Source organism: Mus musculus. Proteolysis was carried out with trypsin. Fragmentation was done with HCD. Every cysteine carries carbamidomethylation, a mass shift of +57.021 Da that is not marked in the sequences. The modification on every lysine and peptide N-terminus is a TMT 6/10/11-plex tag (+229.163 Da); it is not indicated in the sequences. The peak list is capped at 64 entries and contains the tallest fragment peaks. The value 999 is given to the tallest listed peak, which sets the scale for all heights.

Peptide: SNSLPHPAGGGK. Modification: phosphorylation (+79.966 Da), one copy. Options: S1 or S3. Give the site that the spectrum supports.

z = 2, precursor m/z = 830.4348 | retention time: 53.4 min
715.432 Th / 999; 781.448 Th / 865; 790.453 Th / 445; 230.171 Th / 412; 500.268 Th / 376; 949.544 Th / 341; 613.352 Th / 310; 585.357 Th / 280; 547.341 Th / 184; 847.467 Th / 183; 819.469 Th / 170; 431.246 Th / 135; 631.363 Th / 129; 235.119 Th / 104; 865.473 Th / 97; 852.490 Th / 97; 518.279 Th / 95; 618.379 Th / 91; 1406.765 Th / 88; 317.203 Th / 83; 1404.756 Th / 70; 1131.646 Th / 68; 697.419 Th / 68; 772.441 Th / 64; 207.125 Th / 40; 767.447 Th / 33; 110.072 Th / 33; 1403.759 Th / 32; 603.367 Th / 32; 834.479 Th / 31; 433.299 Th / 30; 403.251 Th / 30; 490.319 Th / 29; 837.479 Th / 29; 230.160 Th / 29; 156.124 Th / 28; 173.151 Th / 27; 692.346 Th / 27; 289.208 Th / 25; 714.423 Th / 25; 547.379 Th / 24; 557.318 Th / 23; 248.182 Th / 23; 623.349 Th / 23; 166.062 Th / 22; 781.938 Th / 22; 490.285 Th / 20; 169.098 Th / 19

The assignment to S3 agrees with b1 at 317.203 and b2 at 431.246, while the assignment to S1 does not. Site = S3; peptide = SNS(+79.97)LPHPAGGGK.

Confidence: 99%
Labelled peaks: 433.299: y2 | 490.319: y3 | 547.341: y4 | 618.379: y5 | 715.432: y6 | 852.490: y7 | 949.544: y8 | 317.203: b1 | 431.246: b2 | 1131.646: y10-H3PO4 | 623.349: y11-H3PO4(2+) | 500.268: b3-H3PO4 | 613.352: b4-H3PO4 | 847.467: b6-H3PO4 | 289.208: a1 | 403.251: a2 | 781.448: p-H3PO4(2+) | 169.098: int PA | 207.125: int PH-CO | 235.119: int PH | 110.072: immonium H | 230.171: tag ion